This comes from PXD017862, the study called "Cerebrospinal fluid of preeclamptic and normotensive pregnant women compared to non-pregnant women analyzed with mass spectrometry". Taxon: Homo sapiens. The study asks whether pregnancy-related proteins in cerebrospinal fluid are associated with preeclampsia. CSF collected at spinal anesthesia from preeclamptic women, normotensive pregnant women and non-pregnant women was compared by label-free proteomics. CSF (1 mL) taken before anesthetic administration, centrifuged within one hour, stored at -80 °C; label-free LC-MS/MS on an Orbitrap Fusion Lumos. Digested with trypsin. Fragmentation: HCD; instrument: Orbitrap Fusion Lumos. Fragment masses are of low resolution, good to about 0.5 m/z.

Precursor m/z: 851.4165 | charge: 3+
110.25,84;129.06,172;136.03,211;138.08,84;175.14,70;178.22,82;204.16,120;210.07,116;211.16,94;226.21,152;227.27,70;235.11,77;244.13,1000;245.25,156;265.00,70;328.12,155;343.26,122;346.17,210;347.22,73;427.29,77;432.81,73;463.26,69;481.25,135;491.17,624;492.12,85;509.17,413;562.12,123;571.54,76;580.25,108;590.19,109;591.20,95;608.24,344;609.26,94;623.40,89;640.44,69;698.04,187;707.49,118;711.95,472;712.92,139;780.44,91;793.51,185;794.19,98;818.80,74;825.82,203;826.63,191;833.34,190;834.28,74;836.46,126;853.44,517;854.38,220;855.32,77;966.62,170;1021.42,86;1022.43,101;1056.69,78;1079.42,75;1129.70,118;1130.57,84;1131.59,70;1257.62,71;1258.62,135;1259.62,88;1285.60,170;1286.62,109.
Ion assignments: H immonium 110.25 | Y immonium 136.03 | y1 175.14 | y7(2+) 427.29 | b11(2+) 711.95 | b12(2+) 794.19 | y7-NH3 836.46 | y7 853.44 | y7+i 854.38 | y8 966.62 | b8 1022.43 | y17(2+) 1079.42 | y9 or y18(2+) 1129.70
Leading candidate: FFTREPQ(deam)DTYHYLPFSLPHR
Posterior probability: 35%